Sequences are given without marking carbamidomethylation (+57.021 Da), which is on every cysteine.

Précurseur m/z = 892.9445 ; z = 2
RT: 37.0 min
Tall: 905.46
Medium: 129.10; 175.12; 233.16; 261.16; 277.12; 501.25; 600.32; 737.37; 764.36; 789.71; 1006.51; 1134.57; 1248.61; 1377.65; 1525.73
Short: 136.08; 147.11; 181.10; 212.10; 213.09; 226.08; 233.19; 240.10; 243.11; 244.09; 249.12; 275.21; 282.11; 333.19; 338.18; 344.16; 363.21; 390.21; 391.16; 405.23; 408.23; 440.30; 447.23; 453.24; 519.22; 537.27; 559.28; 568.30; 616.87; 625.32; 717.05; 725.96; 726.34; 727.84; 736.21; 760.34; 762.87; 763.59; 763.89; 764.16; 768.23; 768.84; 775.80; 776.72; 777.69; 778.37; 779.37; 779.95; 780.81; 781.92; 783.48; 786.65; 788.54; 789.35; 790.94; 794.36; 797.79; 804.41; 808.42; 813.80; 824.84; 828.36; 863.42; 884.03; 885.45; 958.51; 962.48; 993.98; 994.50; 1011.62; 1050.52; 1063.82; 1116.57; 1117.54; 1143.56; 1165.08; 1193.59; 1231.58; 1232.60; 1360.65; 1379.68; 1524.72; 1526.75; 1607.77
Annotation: 175.12 is y1+ +R, 338.18 is y2+ +Y, 501.25 is y3+ +Y, 600.32 is y4+ +V, 737.37 is y5+ +H, 808.42 is y6+ +A, 905.46 is y7+ +P, 453.24 is y7++, 1006.51 is y8+ +T, 1134.57 is y9+ +Q, 1248.61 is y10+ +N, 1377.65 is y11+ +E, 1524.72 is y12+ +F, 762.87 is y12++, 261.16 is b2+ +FL, 408.23 is b3+ +F, 537.27 is b4+ +E, 779.37 is b6+ +NQ, 1116.57 is y9-H2O+, 1117.54 is y9-NH3+, 559.28 is y9-NH3++, 1231.58 is y10-NH3+, 233.16 is a2+, 226.08 is internal-EN-H2O, 243.11 is internal-NQ, 244.09 is internal-EN, 249.12 is internal-FE-CO, 277.12 is internal-FE, 344.16 is internal-NQT, 391.16 is internal-FEN, 136.08 is imm(Y), 1525.73 is y12+ M+1
Peptide: FLFENQTPAHVYYR, very strong, 99%
Mods: none
Calculated mass: 1783.8682 Da
Mass error: +3.5 ppm
Backbone bonds with an ion: 12 of 13
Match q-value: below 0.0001
Protein match: U2 snRNP-associated SURP motif-containing protein (U2SURP, O15042)
Protein positions: 461-474
Protein's organism: Homo sapiens
Neutral mass: 1783.874 Da
Order not shown by the fragments: F1-L2

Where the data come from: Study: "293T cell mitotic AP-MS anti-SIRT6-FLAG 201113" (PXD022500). The biological source of the sample is Homo sapiens. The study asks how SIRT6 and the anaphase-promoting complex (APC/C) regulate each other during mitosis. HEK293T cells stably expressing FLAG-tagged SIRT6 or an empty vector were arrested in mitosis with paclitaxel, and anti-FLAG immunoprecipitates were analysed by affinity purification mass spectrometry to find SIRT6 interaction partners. The proteins underwent trypsin digestion. Note that the data were acquired on Q Exactive HF with HCD fragmentation.